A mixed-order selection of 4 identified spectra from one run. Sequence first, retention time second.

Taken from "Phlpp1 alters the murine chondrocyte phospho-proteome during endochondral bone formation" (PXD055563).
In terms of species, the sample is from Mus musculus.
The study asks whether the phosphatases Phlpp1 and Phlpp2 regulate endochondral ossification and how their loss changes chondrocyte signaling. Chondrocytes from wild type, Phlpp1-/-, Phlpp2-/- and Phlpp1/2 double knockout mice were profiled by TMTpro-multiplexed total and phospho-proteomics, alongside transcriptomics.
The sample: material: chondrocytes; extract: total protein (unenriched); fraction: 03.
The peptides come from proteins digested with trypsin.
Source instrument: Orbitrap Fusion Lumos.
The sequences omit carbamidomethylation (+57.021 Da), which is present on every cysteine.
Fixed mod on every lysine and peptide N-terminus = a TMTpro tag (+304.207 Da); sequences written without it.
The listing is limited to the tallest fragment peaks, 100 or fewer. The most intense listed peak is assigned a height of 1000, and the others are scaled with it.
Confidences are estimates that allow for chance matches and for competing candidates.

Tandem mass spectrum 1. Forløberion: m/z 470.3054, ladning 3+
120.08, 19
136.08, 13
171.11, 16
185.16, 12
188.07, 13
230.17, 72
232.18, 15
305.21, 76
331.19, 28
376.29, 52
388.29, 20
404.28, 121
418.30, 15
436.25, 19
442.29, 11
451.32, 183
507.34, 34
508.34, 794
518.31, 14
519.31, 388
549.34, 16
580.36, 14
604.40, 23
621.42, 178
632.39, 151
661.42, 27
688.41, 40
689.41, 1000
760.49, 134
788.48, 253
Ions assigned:
- 451.32: y(1)
- 508.34: y(2)
- 621.42: y(3)
- 404.28: b(1)
- 519.31: b(2)
- 632.39: b(3)
- 689.41: b(4)
- 788.48: b(5)
- 760.49: y(5)-NH3
- 376.29: a(1)
- 604.40: a(3)
- 661.42: a(4)
- 171.11: internal LG
- 305.21: intact tag
Proposed peptide: VDLGVLGK 99%
Retention time: 94.3 min

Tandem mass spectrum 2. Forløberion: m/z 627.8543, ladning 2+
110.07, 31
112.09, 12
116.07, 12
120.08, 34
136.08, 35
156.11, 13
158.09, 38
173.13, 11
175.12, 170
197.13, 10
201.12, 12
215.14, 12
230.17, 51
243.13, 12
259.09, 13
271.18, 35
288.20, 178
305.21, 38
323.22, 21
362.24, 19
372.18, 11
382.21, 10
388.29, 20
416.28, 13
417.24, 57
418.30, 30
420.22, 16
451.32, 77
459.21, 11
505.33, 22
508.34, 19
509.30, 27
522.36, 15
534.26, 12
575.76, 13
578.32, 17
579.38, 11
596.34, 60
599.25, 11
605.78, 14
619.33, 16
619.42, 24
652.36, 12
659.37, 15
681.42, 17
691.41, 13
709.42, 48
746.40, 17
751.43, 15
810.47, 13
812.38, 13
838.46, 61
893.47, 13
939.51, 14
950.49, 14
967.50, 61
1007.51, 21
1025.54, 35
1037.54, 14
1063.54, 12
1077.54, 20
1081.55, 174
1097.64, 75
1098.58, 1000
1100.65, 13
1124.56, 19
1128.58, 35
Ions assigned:
- 175.12: y(1)
- 288.20: y(2)
- 417.24: y(3)
- 659.37: y(5)
- 746.40: y(6)
- 893.47: y(7)
- 362.24: b(1)
- 509.30: b(2)
- 596.34: b(3)
- 709.42: b(4)
- 838.46: b(5)
- 967.50: b(6)
- 158.09: y(1)-NH3
- 271.18: y(2)-NH3
- 578.32: b(3)-H2O
- 691.41: b(4)-H2O
- 681.42: a(4)
- 810.47: a(5)
- 939.51: a(6)
- 372.18: internal LEE
- 459.21: internal SLEE
- 112.09: imm R-NH3
- 120.08: imm F
- 305.21: intact tag
Proposed peptide: GFSLEELR 99%
Retention time: 88.4 min

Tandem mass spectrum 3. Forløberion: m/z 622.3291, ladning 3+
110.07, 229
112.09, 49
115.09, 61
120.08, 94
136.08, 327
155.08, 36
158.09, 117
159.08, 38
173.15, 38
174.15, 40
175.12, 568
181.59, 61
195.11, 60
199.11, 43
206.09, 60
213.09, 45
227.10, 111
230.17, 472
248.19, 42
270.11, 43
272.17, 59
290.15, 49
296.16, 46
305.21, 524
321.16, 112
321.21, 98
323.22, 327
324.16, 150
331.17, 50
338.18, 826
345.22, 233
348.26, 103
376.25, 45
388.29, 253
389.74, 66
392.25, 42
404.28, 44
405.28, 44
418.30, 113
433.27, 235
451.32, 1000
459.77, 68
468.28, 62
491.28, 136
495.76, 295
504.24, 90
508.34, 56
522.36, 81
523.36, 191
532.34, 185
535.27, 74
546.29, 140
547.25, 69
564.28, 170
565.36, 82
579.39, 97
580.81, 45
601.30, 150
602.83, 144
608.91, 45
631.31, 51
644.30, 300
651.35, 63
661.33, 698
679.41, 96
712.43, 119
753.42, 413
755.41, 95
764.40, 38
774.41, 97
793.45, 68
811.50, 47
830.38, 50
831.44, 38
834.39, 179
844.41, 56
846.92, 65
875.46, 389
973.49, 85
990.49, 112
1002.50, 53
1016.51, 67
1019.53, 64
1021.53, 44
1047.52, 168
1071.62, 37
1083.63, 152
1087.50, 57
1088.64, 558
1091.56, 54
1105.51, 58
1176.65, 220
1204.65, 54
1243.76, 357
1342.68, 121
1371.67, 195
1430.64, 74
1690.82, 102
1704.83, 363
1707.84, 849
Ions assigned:
- 175.12: y(1)
- 338.18: y(2)
- 564.28: y(4)
- 661.33: y(5)
- 331.17: y(5)^2
- 774.41: y(6)
- 875.46: y(7)
- 990.49: y(8)
- 1105.51: y(9)
- 631.31: y(10)^2
- 418.30: b(1)
- 495.76: b(6)^2
- 1091.56: b(7)
- 546.29: b(7)^2
- 1204.65: b(8)
- 602.83: b(8)^2
- 651.35: b(9)^2
- 764.40: b(11)^2
- 158.09: y(1)-NH3
- 321.16: y(2)-NH3
- 547.25: y(4)-NH3
- 644.30: y(5)-NH3
- 1087.50: y(9)-H2O
- 1430.64: y(12)-NH3
- 973.49: b(6)-NH3
- 1176.65: a(8)
- 324.16: internal PPE
- 112.09: imm R-NH3
- 136.08: imm Y
- 305.21: intact tag
Proposed peptide: LGERDDTIPPEYR 99%
Retention time: 60.8 min

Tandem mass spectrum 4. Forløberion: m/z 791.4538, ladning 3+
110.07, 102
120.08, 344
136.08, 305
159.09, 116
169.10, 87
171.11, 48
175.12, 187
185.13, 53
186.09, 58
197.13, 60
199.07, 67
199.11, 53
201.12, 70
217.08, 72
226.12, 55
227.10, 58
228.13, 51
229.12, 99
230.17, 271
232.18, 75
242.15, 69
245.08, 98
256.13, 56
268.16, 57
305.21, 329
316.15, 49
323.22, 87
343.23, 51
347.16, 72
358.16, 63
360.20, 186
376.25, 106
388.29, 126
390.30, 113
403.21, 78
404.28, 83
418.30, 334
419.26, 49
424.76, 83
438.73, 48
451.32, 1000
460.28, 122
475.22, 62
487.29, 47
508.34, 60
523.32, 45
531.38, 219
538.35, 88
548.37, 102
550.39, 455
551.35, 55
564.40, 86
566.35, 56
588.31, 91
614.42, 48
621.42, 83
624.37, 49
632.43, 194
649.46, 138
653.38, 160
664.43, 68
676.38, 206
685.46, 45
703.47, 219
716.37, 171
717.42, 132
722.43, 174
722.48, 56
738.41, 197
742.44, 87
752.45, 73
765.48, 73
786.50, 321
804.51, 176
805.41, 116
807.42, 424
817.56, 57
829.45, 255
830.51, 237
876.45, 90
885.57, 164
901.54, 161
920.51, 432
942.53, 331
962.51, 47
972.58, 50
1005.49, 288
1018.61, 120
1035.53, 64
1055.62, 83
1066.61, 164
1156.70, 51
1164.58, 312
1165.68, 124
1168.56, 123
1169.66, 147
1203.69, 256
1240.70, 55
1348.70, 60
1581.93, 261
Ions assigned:
- 175.12: y(1)
- 360.20: y(3)
- 475.22: y(4)
- 588.31: y(5)
- 716.37: y(6)
- 829.45: y(7)
- 942.53: y(8)
- 1055.62: y(9)
- 1169.66: y(10)
- 1240.70: y(11)
- 418.30: b(1)
- 531.38: b(2)
- 632.43: b(3)
- 703.47: b(4)
- 804.51: b(5)
- 1018.61: b(7)
- 1203.69: b(9)
- 614.42: b(3)-H2O
- 685.46: b(4)-H2O
- 786.50: b(5)-H2O
- 885.57: b(6)-H2O
- 390.30: a(1)
- 316.15: internal TVD
- 305.21: intact tag
Proposed peptide: ILTATVDNANILLQIDNAR 99%
Retention time: 120.5 min